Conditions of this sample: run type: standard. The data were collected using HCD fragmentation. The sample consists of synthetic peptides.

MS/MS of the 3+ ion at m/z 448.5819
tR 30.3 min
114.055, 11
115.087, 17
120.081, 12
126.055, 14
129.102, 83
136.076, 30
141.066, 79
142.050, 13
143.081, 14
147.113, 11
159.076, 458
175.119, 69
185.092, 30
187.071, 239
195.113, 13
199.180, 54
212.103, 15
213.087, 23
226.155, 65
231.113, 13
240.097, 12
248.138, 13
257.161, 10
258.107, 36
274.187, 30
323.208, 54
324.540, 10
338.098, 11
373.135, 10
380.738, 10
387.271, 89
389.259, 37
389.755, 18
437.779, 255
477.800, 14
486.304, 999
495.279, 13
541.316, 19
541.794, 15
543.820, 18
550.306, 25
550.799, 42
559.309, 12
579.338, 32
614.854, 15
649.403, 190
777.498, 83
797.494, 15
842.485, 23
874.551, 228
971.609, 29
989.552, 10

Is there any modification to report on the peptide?
No.

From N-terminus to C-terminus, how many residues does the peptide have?
Its length is 12 residues.

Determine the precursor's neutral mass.
With 1.00728 as the proton mass, (m/z − 1.00728) × 3 = 1342.724 Da.

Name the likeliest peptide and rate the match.
DAADPPKYVLVR
Probability correct: 99%
Lower-ranked matches: n/a

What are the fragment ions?
- 486.304: y8++
- 159.076: a2
- 437.779: y7++
- 187.071: b2
- 874.551: y7
- 649.403: y5
- 387.271: y3
- 777.498: y6
- 175.119: y1
- 226.155: PK internal
- 323.208: PPK internal
- 258.107: b3
- 579.338: y10++
- 185.092: DP-CO internal
- 136.076: Y immonium
- 274.187: y2
- 971.609: y8
- 213.087: DP internal
- 543.820: y9++
- 115.087: AA-CO internal
- 614.854: y11++
- 143.081: AA internal
- 195.113: PP internal
- 240.097: b3-H2O
- 257.161: y2-NH3
- 373.135: b4
- 380.738: y6-NH3++

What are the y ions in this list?
y1, y2, y3, y5, y6, y7, y8, y9, y10 and y11.

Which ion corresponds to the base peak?
m/z 486.304 represents y8++, namely the last 8 residues (PPKYVLVR), charge 2+.